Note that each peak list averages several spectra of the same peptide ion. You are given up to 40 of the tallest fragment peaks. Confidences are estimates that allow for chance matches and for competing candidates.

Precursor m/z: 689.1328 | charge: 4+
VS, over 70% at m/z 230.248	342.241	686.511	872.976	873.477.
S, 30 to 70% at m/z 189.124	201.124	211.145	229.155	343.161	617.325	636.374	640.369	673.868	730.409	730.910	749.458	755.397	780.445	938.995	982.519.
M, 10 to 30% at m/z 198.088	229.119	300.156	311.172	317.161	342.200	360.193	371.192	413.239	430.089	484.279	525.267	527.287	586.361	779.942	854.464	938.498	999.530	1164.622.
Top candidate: DRLLMEQLPHLLVEGM[Oxidation]LISAFALK
Match confidence: fairly confident, 90%
Other possibilities: n/a
Elemental formula: C125H209N31O34S2; Share of listed intensity explained: 38%; Cleavages seen: 8 of 23; Organism: Escherichia coli; Residues whose order the peaks leave open: D1-L8, P9-H10, E14-G15, M16-L17, S19-K24
Peaks accounted for:
342.200: int(LVE)
371.192: int(EQL)
617.325: b10^2
636.374: y6
673.868: b11^2
730.409: b12^2
730.910: b12^2 isotope
749.458: y7
779.942: b13^2
780.445: b13^2 isotope
872.976: b15^2
873.477: b15^2 isotope
999.530: b8

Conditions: The sample material stems from Escherichia coli. The method of fragmentation was HCD.